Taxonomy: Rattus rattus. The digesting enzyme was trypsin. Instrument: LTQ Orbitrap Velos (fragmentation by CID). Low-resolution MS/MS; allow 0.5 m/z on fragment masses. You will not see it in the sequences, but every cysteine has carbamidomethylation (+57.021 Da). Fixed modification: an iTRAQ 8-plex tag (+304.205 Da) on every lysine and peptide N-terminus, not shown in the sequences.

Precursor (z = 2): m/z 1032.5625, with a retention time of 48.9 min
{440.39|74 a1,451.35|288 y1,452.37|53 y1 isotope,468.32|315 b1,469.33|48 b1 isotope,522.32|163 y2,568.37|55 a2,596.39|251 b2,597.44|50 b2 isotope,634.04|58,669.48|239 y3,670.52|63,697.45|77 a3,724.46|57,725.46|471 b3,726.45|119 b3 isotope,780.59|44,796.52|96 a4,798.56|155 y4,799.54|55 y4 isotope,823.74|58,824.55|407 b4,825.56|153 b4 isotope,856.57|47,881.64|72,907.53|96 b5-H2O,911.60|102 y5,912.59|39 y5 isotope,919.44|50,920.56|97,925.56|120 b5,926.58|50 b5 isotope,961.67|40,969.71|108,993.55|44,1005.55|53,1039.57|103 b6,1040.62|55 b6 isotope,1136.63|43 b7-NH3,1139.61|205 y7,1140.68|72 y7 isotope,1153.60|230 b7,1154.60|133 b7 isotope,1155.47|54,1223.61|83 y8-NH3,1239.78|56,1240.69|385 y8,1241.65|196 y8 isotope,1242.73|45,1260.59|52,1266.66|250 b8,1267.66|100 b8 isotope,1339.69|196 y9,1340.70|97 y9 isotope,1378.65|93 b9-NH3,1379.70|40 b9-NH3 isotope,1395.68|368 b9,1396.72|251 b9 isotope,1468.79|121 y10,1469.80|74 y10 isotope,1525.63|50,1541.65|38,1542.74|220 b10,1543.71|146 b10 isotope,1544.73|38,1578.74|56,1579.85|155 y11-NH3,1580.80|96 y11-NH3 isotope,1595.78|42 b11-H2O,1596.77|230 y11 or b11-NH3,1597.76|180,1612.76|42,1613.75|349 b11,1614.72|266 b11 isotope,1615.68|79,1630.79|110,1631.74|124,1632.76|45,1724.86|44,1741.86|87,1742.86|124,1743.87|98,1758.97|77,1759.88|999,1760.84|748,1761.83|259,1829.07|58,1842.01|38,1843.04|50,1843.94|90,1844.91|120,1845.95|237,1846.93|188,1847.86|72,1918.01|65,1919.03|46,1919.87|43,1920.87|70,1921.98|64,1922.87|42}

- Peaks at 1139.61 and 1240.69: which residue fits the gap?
  The step is 101.08; threonine (T) has residue mass 101.05 and matches it.

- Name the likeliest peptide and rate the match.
  YQEVTNNLEFAK (0.99)

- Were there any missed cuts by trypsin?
  The peptide contains none.

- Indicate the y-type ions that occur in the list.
  y1, y2, y3, y4, y5, y7, y8, y9 and y10.

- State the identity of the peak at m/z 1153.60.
  m/z 1153.60 corresponds to b7, i.e. the first 7 residues (YQEVTNN), charge 1+.

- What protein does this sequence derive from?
  Caprin-1 (Caprin1, Q5M9G3, Rattus norvegicus), residues 97 to 108 (not unique: other genes encoding it, 1).